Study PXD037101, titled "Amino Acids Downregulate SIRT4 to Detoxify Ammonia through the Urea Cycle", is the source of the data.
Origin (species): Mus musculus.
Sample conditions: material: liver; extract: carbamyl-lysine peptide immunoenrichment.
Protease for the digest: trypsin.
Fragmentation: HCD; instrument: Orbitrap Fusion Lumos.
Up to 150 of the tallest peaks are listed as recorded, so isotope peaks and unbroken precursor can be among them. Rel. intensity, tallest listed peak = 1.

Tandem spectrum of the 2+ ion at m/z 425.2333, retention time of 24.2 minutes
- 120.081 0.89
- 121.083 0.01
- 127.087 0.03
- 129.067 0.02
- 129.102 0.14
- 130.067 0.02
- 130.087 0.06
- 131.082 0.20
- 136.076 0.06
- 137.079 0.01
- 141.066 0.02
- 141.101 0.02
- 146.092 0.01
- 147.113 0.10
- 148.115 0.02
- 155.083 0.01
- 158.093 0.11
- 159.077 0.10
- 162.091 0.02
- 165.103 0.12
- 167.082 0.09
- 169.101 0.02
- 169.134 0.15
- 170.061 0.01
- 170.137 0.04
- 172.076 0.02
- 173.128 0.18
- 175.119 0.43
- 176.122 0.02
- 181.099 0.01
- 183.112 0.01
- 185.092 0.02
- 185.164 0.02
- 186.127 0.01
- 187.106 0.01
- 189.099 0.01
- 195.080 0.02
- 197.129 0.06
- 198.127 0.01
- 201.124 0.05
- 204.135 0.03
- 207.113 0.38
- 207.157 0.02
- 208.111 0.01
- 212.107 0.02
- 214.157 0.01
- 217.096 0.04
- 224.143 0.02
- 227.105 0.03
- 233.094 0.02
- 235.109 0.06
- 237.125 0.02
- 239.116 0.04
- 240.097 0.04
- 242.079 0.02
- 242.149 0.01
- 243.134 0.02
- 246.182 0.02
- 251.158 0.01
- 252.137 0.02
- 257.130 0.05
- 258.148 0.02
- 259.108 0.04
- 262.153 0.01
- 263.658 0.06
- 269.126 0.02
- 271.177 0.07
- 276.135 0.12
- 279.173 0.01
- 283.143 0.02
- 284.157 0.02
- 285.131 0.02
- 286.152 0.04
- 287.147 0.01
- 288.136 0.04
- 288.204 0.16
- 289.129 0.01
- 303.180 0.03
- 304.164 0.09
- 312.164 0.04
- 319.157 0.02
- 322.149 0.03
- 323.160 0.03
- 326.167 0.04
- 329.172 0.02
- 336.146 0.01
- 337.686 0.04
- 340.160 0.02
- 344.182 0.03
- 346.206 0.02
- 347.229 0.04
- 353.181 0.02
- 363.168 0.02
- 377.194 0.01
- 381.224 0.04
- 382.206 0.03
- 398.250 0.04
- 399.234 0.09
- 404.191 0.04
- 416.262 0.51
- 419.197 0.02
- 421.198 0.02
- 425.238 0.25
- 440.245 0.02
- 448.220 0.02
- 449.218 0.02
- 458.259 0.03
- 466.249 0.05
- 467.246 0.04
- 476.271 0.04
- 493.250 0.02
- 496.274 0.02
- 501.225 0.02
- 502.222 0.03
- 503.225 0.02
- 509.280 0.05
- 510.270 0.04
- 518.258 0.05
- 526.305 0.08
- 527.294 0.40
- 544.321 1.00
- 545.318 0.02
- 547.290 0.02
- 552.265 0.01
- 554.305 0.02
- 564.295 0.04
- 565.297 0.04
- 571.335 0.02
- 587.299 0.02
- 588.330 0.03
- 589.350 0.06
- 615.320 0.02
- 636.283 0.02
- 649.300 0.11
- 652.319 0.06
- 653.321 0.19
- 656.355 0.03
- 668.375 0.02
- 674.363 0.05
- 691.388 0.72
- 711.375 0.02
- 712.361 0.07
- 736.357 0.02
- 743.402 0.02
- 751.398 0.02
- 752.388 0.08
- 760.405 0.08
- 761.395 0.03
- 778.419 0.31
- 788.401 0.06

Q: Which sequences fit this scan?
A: ASFQQLR
Chance of being right: 99%

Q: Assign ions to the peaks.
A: {"120.081": "F immonium", "121.083": "F immonium isotope", "131.082": "a2", "141.066": "b2-H2O", "158.093": "y1-NH3", "159.077": "b2", "175.119": "y1", "176.122": "y1 isotope", "207.113": "int. SF-CO", "214.157": "int. QL-CO", "217.096": "int. SF-H2O", "235.109": "int. SF", "242.149": "int. QL", "271.177": "y2-NH3", "276.135": "int. FQ", "288.136": "b3-H2O", "288.204": "y2", "337.686": "y5-NH3++", "363.168": "int. SFQ", "398.250": "y3-H2O", "399.234": "y3-NH3", "404.191": "int. FQQ", "416.262": "y3", "527.294": "y4-NH3", "544.321": "y4", "674.363": "y5-NH3", "691.388": "y5", "760.405": "y6-H2O", "761.395": "y6-NH3", "778.419": "y6"}